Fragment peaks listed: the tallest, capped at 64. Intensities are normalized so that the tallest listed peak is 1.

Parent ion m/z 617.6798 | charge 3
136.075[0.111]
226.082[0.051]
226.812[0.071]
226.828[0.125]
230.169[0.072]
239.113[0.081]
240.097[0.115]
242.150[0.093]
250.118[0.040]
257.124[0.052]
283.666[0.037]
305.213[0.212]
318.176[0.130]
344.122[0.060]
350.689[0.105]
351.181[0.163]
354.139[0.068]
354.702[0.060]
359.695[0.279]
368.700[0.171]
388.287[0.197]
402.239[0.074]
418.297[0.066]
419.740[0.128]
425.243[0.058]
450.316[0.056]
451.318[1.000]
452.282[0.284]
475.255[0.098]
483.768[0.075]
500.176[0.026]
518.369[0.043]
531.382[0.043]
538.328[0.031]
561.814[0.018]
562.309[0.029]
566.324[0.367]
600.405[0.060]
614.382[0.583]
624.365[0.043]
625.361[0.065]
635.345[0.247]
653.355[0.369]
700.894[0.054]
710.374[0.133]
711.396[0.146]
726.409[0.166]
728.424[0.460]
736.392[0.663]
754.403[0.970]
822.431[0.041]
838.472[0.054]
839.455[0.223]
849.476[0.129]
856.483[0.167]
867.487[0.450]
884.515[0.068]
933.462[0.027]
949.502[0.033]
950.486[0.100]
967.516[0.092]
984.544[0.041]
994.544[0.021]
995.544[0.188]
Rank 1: [TMTpro]-FNSTLQQNYK[TMTpro] (confident)
Modified residues: a TMTpro tag on the N-terminus and a TMTpro tag on K10
Chemical formula: C71[13C]14H133N17[15N]4O24
Error: -0.4 ppm
Share of listed intensity explained: 70%
Bonds covered: 9 of 9
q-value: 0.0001
Protein match: Orotate phosphoribosyltransferase (Bd0896, Q6MPF9)
Position in protein: 118-127
Organism: Bdellovibrio bacteriovorus
Measured neutral mass: 1850.018 Da
Residues whose order the peaks leave open: none
Fragment annotation: 136.075 (immonium Y), 242.150 (int(LQ)), 257.124 (int(QQ)), 305.213 (tag ion), 451.318 (y1), 452.282 (b1), 538.328 (a2), 566.324 (b2), 614.382 (y2), 625.361 (a3), 635.345 (b3-H2O), 653.355 (b3), 711.396 (y3-NH3), 726.409 (a4), 728.424 (y3), 736.392 (b4-H2O), 754.403 (b4), 838.472 (y4-H2O), 839.455 (y4-NH3), 849.476 (b5-H2O), 856.483 (y4), 867.487 (b5), 967.516 (y5-NH3), 984.544 (y5), 995.544 (b6)

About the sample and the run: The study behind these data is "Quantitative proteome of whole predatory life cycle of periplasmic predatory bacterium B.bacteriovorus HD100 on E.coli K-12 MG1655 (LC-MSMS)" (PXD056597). Species of origin: Bdellovibrio bacteriovorus HD100. The sample: strain: HD100 and K-12 MG1655; material: cell pellet; genotype: wild type; medium: Ca/HEPES buffer. Digest: trypsin. For these measurements the instrument was Orbitrap Fusion Lumos.